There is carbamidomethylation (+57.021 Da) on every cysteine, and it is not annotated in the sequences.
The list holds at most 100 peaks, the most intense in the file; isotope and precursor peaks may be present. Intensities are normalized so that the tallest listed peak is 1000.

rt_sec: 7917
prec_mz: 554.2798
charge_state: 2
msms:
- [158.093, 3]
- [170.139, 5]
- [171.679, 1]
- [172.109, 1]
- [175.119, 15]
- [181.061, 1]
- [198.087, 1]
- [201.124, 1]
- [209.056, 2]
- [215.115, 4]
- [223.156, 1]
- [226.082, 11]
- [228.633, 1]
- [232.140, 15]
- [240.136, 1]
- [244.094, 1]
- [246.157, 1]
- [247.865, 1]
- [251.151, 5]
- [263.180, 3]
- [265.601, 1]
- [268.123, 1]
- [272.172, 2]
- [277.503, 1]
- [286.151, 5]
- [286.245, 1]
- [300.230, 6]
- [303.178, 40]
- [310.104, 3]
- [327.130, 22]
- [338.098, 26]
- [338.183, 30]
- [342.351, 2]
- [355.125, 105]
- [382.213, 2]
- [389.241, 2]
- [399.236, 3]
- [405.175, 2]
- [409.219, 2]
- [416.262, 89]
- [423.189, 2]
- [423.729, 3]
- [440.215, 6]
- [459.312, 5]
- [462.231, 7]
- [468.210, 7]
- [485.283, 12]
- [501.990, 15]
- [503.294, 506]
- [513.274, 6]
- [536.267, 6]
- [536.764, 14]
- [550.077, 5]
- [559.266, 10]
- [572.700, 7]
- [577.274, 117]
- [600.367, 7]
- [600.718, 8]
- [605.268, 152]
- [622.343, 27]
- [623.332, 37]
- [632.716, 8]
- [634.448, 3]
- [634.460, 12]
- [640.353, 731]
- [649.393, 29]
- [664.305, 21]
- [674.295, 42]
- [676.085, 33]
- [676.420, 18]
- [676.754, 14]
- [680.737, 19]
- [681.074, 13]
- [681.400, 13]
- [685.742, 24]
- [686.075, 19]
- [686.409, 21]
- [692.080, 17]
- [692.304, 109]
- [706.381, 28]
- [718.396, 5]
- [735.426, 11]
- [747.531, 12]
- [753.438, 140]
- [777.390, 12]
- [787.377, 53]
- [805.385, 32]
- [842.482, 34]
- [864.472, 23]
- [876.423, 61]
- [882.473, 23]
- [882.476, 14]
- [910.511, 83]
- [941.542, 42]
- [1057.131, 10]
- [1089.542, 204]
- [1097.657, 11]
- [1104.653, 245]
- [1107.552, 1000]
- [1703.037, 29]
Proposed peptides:
1) (pyro)-QNELHSLAGR - 99%
Mods: cyclisation to pyroglutamate on the N-terminus
Elemental formula: C46H74N16O16
Calculated mass: 1106.5469 Da
Mass error: -1.6 ppm
Explained intensity: 76%
Organism: Physcomitrium patens
Measured neutral mass: 1106.545 Da
Stretches of unproven order: Q1-N2
Peaks accounted for: y1-NH3 at 158.093; y1 at 175.119; a2 at 198.087; int(SL) at 201.124; b2-NH3 at 209.056; y2-NH3 at 215.115; int(LH-CO) at 223.156; b2 at 226.082; y2 at 232.140; int(NE) at 244.094; int(LH) at 251.151; y3-NH3 at 286.151; y3 at 303.178; a3 at 327.130; b3-NH3 at 338.098; int(LHS) at 338.183; b3 at 355.125; y4-NH3 at 399.236; int(HSLA) at 409.219; y4 at 416.262; a4 at 440.215; b4 at 468.210; y5-H2O at 485.283; y5 at 503.294; a5 at 577.274; b5 at 605.268; y6-H2O at 622.343; y6-NH3 at 623.332; y6 at 640.353; a6 at 664.305; b6-H2O at 674.295; b6 at 692.304; y7-H2O at 735.426; y7 at 753.438; a7 at 777.390; b7-H2O at 787.377; b7 at 805.385; y8-H2O at 864.472; b8 at 876.423; y8 at 882.476; precursor at 1107.552

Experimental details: Sample: Physcomitrium patens. The digestion used trypsin. The mass spectrometer was LTQ Orbitrap Velos.